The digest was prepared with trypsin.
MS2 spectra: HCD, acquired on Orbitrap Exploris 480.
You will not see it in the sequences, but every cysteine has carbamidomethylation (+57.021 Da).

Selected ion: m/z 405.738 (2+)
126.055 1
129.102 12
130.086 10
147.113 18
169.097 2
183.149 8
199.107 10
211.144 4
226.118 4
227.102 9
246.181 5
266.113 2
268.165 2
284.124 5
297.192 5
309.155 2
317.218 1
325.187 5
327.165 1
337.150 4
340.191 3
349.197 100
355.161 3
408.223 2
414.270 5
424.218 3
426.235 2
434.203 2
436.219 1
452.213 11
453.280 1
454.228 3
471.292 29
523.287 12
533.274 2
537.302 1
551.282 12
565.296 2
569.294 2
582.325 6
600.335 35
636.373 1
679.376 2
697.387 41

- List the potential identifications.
  LPEGPAVK
Certainty: 99%

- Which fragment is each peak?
  y7²⁺ (349.197), y7 (697.387), y6 (600.335), y5 (471.292), y1 (147.113), int PEGPAV (551.282), y1-H2O (129.102), int PEGPA (452.213), y1-NH3 (130.086), int PE-CO (199.107), int PE (227.102), a2 (183.149), y6-H2O (582.325), int PEG (284.124), y4 (414.270), int GPAV (325.187), y2 (246.181), int GPA (226.118), b2 (211.144), int EGPA (355.161), int PEG-H2O (266.113), b6 (565.296), int PAV (268.165), int PA (169.097), y7-H2O (679.376), a6 (537.302), y3 (317.218)